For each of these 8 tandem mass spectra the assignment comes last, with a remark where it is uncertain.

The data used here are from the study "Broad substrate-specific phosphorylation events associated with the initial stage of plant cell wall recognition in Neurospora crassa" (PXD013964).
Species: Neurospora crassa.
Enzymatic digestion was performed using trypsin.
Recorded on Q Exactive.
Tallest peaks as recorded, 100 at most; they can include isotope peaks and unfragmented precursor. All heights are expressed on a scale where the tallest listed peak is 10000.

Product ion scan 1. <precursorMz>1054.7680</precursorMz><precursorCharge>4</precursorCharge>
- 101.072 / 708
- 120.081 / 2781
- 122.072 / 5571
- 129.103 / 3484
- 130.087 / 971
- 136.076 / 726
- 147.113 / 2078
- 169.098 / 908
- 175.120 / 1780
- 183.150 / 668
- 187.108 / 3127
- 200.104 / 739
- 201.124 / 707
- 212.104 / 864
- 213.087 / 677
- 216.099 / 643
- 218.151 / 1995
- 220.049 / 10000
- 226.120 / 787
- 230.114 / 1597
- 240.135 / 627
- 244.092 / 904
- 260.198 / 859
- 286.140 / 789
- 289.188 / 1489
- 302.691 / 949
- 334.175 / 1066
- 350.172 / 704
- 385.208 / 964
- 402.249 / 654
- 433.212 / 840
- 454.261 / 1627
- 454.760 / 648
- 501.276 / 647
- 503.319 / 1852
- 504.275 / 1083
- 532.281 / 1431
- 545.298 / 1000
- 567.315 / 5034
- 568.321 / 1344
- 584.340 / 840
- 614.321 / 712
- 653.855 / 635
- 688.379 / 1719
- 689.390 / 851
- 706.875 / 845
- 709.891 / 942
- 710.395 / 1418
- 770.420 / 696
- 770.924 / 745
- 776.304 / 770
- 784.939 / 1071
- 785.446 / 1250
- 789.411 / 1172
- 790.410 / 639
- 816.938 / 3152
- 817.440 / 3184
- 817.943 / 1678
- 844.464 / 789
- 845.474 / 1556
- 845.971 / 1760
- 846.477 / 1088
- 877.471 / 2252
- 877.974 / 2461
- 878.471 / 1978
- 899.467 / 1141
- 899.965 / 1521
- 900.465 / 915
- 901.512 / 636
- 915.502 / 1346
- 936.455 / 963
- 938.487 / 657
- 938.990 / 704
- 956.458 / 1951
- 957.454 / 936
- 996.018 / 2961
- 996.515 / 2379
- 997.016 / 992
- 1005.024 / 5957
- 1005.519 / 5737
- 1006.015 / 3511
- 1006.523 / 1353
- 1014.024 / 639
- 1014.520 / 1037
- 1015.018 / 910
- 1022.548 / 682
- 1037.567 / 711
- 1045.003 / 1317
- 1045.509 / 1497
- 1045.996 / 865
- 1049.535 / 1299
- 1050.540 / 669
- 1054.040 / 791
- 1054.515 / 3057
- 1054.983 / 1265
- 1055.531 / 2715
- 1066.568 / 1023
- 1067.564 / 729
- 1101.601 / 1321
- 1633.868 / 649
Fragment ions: nothing assigned
Candidate: unassigned

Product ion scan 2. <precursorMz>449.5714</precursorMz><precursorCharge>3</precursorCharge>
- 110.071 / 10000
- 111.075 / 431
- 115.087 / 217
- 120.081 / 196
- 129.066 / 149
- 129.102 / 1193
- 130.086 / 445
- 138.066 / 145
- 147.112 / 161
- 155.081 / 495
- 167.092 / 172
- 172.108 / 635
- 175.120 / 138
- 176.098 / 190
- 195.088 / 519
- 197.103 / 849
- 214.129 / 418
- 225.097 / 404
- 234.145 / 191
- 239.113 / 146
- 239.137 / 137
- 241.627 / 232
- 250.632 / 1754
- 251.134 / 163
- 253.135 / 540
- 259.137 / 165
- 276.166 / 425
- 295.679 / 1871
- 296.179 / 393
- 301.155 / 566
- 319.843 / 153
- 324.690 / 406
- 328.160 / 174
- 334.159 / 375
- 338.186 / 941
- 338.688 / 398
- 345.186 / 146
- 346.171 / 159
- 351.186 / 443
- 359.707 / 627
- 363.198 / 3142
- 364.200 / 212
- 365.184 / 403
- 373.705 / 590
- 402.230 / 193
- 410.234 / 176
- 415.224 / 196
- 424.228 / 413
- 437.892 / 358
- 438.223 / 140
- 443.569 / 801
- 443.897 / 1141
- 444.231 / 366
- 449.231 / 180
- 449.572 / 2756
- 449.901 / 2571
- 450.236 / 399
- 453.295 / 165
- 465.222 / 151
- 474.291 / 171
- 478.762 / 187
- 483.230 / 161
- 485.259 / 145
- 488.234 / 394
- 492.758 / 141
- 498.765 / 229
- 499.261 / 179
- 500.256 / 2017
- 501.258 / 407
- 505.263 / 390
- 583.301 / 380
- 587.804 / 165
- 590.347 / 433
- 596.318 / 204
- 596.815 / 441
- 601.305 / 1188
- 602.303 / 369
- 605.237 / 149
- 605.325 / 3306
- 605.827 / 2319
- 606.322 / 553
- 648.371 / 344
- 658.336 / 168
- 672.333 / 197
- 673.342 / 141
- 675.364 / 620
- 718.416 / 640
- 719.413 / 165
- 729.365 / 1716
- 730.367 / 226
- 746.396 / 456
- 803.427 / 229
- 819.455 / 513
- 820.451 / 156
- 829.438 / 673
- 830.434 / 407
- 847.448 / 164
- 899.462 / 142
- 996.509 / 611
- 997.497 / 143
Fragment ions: nothing assigned
Candidate: unidentified

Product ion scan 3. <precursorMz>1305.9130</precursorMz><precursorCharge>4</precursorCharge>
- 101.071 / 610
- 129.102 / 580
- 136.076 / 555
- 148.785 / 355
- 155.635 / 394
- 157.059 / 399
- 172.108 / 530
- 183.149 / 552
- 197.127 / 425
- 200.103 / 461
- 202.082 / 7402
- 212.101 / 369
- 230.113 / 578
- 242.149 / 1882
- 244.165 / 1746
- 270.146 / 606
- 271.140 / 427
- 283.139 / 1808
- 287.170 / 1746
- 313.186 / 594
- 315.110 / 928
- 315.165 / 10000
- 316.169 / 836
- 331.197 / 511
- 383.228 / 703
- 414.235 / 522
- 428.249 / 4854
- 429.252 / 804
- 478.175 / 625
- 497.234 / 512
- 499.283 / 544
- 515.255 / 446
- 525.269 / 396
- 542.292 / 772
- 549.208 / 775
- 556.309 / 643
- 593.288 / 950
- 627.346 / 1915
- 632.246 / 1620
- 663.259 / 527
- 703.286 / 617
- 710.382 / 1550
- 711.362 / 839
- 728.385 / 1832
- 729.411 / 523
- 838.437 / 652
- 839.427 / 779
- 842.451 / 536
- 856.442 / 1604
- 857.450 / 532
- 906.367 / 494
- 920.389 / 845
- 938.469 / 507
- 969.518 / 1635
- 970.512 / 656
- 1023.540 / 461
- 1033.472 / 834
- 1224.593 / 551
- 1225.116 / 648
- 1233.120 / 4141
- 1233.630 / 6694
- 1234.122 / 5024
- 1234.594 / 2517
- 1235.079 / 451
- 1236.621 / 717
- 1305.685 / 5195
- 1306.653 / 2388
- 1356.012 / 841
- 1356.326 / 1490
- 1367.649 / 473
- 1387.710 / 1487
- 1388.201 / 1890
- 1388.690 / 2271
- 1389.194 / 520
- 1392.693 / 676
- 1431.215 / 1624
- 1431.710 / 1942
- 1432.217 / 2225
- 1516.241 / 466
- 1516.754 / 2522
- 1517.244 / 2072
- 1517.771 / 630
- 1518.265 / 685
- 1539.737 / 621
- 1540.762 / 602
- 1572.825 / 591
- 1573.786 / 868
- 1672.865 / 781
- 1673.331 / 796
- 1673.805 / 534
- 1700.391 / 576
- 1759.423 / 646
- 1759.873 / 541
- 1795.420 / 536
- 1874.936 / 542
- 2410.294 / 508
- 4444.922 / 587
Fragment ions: nothing assigned
Candidate: none found

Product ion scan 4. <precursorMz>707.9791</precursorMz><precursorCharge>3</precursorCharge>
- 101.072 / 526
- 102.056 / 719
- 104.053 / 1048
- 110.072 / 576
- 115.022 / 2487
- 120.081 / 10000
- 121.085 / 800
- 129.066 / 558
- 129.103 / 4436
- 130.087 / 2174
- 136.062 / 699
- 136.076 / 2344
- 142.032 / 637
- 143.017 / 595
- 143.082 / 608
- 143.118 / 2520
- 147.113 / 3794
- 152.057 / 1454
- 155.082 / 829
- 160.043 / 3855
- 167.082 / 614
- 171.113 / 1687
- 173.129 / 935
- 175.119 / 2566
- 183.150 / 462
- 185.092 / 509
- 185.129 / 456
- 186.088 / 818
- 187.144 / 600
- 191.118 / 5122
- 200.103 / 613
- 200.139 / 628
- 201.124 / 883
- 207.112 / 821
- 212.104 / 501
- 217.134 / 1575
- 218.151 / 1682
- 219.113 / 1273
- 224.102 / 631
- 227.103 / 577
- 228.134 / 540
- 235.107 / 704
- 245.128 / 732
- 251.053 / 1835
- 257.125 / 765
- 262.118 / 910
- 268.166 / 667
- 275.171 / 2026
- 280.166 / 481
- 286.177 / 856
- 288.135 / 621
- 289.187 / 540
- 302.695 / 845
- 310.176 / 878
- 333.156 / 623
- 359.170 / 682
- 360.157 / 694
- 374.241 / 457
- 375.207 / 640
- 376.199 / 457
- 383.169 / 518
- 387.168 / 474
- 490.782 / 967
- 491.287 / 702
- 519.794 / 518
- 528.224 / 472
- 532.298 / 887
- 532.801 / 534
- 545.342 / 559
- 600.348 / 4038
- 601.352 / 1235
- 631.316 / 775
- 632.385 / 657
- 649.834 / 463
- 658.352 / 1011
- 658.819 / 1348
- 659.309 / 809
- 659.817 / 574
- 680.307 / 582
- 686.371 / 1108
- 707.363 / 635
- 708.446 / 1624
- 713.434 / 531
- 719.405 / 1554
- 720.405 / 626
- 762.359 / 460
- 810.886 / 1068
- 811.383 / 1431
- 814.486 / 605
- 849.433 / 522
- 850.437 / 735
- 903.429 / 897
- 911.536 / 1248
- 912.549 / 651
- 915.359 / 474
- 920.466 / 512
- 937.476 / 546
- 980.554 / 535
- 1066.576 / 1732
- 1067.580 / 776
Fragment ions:
- y(1), 147.113
- y(2), 218.151
- y(3), 275.171
- y(4), 374.241
- y(13)(2+), 680.307
- b(2), 219.113
- b(4), 333.156
- y(1)-H2O, 129.103
- y(1)-NH3, 130.087
- y(2)-H2O, 200.139
- y(2)-NH3, 201.124
- y(13)-H3PO4(2+), 631.316
- y(15)-H3PO4(2+), 762.359
- y(16)-H3PO4(2+), 810.886
- y(19)-H3PO4(2+), 903.429
- a(2), 191.118
- GGA internal, 186.088
- VGA internal, 228.134
- FGG internal, 262.118
- SDR internal, 359.170
- PFD internal, 360.157
- imm. Q, 101.072
- imm. F, 120.081
- imm. F iso1, 121.085
- y(16)-H3PO4(2+) iso1, 811.383
Candidate: AFGGAPFDGSDRS(ph)QTSSVGAK
Estimated probability: 40%
Close rivals: AFGGAPFDGS(ph)DRSQTSSVGAK [30%]; AFGGAPFDGSDRSQTS(ph)SVGAK [10%]; AFGGAPFDGSDRSQT(ph)SSVGAK [10%]
Source protein: GYF domain-containing protein (NCU09657, Q7S266)
Location: 513-533
Organism: Neurospora crassa

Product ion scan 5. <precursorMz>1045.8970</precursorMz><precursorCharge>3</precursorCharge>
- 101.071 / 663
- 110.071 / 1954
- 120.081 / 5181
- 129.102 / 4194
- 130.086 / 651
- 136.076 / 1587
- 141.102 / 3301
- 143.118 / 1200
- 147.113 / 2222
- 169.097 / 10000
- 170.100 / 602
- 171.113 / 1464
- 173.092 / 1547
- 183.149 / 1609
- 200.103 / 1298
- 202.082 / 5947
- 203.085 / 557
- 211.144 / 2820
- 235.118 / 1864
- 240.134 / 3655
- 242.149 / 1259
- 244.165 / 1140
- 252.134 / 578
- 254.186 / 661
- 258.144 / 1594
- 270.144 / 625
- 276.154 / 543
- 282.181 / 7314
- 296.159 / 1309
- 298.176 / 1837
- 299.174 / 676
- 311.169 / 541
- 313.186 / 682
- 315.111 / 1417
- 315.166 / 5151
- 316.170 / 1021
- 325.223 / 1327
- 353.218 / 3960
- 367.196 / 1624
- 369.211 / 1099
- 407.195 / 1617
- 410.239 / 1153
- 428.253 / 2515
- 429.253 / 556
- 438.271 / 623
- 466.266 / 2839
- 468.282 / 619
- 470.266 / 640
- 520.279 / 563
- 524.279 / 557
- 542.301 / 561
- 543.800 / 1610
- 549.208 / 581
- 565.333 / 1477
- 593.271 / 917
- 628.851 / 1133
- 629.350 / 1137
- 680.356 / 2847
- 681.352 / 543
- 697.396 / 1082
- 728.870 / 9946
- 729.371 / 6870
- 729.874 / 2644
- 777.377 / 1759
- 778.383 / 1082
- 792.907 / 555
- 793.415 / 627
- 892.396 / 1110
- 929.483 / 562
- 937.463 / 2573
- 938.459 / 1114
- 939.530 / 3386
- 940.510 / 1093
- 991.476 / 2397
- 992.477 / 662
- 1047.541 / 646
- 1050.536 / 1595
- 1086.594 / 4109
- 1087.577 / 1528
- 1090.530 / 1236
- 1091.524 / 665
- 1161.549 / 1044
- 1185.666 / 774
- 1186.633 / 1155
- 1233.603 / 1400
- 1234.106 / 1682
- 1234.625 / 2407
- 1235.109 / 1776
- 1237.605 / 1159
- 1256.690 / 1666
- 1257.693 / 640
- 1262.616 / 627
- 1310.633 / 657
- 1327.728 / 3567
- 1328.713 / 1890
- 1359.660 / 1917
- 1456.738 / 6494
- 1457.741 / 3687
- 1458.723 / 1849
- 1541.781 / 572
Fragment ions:
- y(1), 147.113
- y(2), 276.154
- y(3), 407.195
- y(4), 520.279
- y(6), 777.377
- y(7), 892.396
- y(8), 991.476
- y(9), 1090.530
- y(11), 1262.616
- y(12), 1359.660
- y(12)(2+), 680.356
- y(13), 1456.738
- y(13)(2+), 728.870
- y(18)(2+), 940.510
- b(7), 697.396
- b(9), 939.530
- b(9)(2+), 470.266
- b(10), 1086.594
- b(10)(2+), 543.800
- b(11), 1185.666
- b(12), 1256.690
- b(12)(2+), 628.851
- b(13), 1327.728
- y(1)-H2O, 129.102
- y(1)-NH3, 130.086
- y(2)-H2O, 258.144
- y(4)-NH3(2+), 252.134
- AAP internal, 240.134
- VAA internal, 242.149
- PTA internal, 270.144
- PAL internal, 282.181
- PPT internal, 296.159
- AAPA internal, 311.169
- APAL internal, 353.218
- APPT internal, 367.196
- PTAV internal, 369.211
- PPTAV internal, 466.266
- PTAVV internal, 468.282
- PPTAVV internal, 565.333
- imm. Q, 101.071
- imm. F, 120.081
- b(12)(2+) iso1, 629.350
- y(13)(2+) iso1, 729.371
- y(13)(2+) iso2, 729.874
- y(6) iso1, 778.383
- y(8) iso1, 992.477
- y(9) iso1, 1091.524
- b(12) iso1, 1257.693
- y(13) iso1, 1457.741
Candidate: KLVGNNALEFVAAPALAPPTAVVDQELMEK
Estimated probability: 99%
Error: +0.2 ppm
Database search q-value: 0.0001
Source protein: GTP-binding nuclear protein GSP1/Ran (ran, Q7RVL0)
Location: 164-193
Organism: Neurospora crassa
Order not shown by the fragments: K1-A7, L8-E9, P14-A17, T20-A21, Q25-E26

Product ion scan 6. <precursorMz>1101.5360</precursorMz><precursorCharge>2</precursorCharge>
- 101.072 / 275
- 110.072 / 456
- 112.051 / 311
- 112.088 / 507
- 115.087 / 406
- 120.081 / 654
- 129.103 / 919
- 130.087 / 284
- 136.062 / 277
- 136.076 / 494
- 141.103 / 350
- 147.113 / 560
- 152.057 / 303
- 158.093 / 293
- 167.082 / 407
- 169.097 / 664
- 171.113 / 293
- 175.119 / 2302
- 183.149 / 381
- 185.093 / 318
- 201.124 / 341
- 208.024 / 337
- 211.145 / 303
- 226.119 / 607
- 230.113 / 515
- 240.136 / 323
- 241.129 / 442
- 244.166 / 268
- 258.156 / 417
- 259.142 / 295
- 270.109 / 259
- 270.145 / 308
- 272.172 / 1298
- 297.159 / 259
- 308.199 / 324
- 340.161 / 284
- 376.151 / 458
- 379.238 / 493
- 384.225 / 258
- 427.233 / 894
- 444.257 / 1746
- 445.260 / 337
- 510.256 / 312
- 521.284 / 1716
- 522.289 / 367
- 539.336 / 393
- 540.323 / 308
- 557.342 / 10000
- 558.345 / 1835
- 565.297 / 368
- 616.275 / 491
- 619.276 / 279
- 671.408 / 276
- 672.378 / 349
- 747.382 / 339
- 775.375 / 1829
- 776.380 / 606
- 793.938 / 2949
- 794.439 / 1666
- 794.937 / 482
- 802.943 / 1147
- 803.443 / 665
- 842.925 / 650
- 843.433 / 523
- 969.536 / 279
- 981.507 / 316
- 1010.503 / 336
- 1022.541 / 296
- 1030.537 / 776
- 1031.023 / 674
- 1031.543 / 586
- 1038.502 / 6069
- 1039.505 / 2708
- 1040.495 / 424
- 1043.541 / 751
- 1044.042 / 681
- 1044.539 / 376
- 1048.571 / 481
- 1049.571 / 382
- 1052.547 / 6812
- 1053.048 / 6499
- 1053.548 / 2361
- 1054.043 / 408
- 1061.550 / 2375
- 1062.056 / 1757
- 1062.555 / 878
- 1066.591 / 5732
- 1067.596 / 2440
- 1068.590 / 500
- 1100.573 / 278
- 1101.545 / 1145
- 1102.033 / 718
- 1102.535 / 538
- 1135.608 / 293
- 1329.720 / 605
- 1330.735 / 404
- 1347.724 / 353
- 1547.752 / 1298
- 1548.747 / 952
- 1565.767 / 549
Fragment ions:
- y(1), 175.119
- y(4), 444.257
- y(5), 557.342
- y(9), 969.536
- y(10), 1066.591
- y(15)(2+), 842.925
- b(3), 240.136
- b(6), 619.276
- b(7), 775.375
- y(1)-NH3, 158.093
- y(2)-H2O, 258.156
- y(2)-NH3, 259.142
- y(4)-NH3, 427.233
- y(5)-H2O, 539.336
- y(10)-H2O, 1048.571
- y(11)-H3PO4, 1135.608
- y(13)-H3PO4, 1329.720
- y(15)-H3PO4(2+), 793.938
- y(18)-H3PO4(2+), 981.507
- b(10)-H3PO4, 1038.502
- b(15)-H3PO4, 1547.752
- a(2), 115.087
- a(7), 747.382
- precursor-H3PO4(2+), 1052.547
- AP-CO internal, 141.103
- AP internal, 169.097
- IP-CO internal, 183.149
- TV internal, 201.124
- IP internal, 211.145
- PAT internal, 270.145
- PYD internal, 376.151
- PPTVD internal, 510.256
- imm. R-NH3, 112.088
- imm. Y, 136.076
- y(4) iso1, 445.260
- y(5) iso1, 558.345
- b(7) iso1, 776.380
- y(15)-H3PO4(2+) iso1, 794.439
- y(15)-H3PO4(2+) iso2, 794.937
- y(15)(2+) iso1, 843.433
- b(10)-H3PO4 iso1, 1039.505
- y(10)-H2O iso1, 1049.571
- precursor-H3PO4(2+) iso1, 1053.048
- precursor-H3PO4(2+) iso2, 1053.548
- precursor-H3PO4(2+) iso3, 1054.043
- y(10) iso1, 1067.596
- y(10) iso2, 1068.590
- b(15)-H3PO4 iso1, 1548.747
Candidate: AAPYDTRPPS(ph)PPTVDIPATR
Estimated probability: 99%
Error: +2.6 ppm
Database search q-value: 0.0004
Source protein: Tyrosine specific protein phosphatases domain-containing protein (NCU06330, Q7SAA1)
Location: 21-40
Organism: Neurospora crassa
Order not shown by the fragments: A1-P3, Y4-D5, P8-S10, P12-D15, P17-T19

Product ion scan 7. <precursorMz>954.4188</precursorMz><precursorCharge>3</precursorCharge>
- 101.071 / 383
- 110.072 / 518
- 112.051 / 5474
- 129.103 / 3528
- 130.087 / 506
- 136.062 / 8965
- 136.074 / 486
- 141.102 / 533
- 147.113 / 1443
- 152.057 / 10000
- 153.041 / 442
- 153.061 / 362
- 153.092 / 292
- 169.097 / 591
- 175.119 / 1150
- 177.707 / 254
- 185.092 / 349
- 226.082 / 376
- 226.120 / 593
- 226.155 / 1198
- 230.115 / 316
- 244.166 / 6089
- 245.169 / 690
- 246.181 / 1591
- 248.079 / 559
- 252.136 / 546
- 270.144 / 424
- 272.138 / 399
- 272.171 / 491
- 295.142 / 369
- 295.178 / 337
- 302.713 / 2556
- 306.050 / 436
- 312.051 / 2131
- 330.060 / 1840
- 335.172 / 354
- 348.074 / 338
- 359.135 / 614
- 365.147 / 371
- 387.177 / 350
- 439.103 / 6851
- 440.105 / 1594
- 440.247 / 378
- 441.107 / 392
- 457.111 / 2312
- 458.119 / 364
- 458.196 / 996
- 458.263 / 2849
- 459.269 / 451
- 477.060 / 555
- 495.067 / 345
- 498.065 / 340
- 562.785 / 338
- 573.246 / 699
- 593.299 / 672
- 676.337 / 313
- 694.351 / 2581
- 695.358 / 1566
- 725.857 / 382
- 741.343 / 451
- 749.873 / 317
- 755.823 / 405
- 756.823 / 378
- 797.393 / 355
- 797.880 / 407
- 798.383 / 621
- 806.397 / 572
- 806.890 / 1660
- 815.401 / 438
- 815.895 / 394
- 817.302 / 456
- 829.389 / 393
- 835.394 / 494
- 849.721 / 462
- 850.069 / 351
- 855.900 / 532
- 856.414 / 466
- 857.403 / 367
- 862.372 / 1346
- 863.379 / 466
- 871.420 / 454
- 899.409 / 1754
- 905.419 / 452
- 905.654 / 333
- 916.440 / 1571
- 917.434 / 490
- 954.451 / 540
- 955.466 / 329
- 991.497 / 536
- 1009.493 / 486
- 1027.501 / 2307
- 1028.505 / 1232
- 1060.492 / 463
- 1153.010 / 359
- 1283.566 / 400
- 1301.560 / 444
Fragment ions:
- y(1), 147.113
- y(2), 246.181
- y(4), 458.263
- b(4), 573.246
- b(6), 741.343
- b(8), 899.409
- b(9), 1027.501
- b(10)(2+), 562.785
- y(1)-H2O, 129.103
- y(1)-NH3, 130.087
- y(4)-H2O, 440.247
- b(9)-H2O, 1009.493
- b(14)-H2O(2+), 725.857
- imm. Q, 101.071
- y(4) iso1, 459.269
- b(9) iso1, 1028.505
Candidate: (ac)-MENRPASAKPATTAST(ph)PSQSST(ph)PDVK
Estimated probability: 10%
Close rivals: (ac)-MENRPASAKPATTAS(ph)T(ph)PSQSSTPDVK [10%]; (ac)-MENRPASAKPATTAST(ph)PSQS(ph)STPDVK [5%]; (ac)-MENRPASAKPATTAS(ph)TPSQSST(ph)PDVK [5%]

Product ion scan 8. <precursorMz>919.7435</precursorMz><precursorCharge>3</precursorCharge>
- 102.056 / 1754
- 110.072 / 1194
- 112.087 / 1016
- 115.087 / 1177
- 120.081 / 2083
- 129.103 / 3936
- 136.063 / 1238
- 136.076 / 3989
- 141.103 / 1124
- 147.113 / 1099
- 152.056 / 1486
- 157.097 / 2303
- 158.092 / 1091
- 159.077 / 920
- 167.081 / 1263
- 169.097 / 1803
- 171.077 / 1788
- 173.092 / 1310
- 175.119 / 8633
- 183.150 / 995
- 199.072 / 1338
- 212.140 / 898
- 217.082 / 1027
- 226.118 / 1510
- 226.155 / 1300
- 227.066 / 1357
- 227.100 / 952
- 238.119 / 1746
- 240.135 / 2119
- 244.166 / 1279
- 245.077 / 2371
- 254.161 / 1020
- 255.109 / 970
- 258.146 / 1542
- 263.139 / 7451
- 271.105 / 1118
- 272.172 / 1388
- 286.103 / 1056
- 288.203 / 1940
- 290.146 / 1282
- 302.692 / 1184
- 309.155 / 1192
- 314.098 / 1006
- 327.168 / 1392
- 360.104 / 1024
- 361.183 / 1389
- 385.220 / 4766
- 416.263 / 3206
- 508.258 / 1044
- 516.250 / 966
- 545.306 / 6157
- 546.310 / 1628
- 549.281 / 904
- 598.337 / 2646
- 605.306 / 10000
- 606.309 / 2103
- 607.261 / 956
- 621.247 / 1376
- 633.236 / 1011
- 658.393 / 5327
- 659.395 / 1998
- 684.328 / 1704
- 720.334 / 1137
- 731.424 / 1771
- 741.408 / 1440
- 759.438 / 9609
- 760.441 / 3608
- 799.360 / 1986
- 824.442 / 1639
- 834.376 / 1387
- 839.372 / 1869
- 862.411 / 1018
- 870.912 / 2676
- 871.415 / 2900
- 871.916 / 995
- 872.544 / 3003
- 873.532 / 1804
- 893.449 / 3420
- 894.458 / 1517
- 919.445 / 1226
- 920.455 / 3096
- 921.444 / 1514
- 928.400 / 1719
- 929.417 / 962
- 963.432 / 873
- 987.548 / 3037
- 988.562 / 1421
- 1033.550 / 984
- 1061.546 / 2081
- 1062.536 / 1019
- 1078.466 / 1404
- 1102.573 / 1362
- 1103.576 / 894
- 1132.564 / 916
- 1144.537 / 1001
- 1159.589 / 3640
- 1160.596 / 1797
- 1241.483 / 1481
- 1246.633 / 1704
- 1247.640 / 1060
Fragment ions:
- y(1), 175.119
- y(2), 288.203
- y(3), 416.263
- y(4), 545.306
- y(5), 658.393
- y(6), 759.438
- y(8), 987.548
- y(9), 1102.573
- y(10), 1159.589
- y(11), 1246.633
- b(2), 157.097
- b(3), 258.146
- b(6), 598.337
- b(8), 824.442
- y(1)-NH3, 158.092
- b(3)-H2O, 240.135
- b(4)-H2O, 327.168
- b(9)-H3PO4, 893.449
- b(11)-H3PO4, 1061.546
- b(12)-H3PO4, 1132.564
- b(12)-NH3(2+), 607.261
- a(2), 129.103
- imm. E, 102.056
- imm. R-NH3, 112.087
- y(4) iso1, 546.310
- y(5) iso1, 659.395
- y(6) iso1, 760.441
- b(9)-H3PO4 iso1, 894.458
- y(9) iso1, 1103.576
- y(10) iso1, 1160.596
- y(11) iso1, 1247.640
Candidate: VGTSPRPES(ph)PAAS(ph)NSGDDLTIEQLR
Estimated probability: 95%
Error: +1.1 ppm
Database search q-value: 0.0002
Source protein: Actin cytoskeleton-regulatory complex protein pan-1 (pan-1, Q7SAT8)
Location: 673-697
Organism: Neurospora crassa
Order not shown by the fragments: V1-G2, S4-R6, P7-E8, S9-N14, D18-L19